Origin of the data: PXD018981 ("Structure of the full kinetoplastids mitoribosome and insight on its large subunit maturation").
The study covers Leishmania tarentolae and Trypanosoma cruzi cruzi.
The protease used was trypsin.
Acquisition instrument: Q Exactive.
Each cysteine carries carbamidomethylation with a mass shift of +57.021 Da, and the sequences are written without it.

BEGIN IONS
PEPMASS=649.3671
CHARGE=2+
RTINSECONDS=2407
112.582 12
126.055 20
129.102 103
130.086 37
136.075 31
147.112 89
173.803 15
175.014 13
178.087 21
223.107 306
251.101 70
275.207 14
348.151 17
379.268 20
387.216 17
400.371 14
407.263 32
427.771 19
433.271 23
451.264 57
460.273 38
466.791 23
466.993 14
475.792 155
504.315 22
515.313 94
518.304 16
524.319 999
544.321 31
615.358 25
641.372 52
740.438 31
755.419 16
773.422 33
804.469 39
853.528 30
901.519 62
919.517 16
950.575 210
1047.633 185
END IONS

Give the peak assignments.
129.102  y1-H2O
130.086  y1-NH3
136.075  immonium Y
147.112  y1
223.107  a2
251.101  b2
275.207  y2
348.151  b3
407.263  internal PPLV
433.271  y4
466.791  y9-H2O 2+
475.792  y9 2+
504.315  y5
515.313  y10-H2O 2+
518.304  internal PLVHA
524.319  y10 2+
544.321  internal PPLVH
615.358  internal PPLVHA
641.372  y6
740.438  y7
853.528  y8
950.575  y9
1047.633  y10

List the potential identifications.
1) SYPPLVHASAKK 0.99

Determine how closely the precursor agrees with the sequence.
Calculated m/z: 649.3668; error: +0.5 ppm.

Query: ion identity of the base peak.
The peak at m/z 524.319 is assigned to y10 2+, which represents the last 10 residues (PPLVHASAKK), charge 2+.

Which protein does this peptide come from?
Uncharacterized protein (C3747_146g35, A0A2V2W7M5, Trypanosoma cruzi), residues 408 to 419; it is shared, with other genes numbering 2.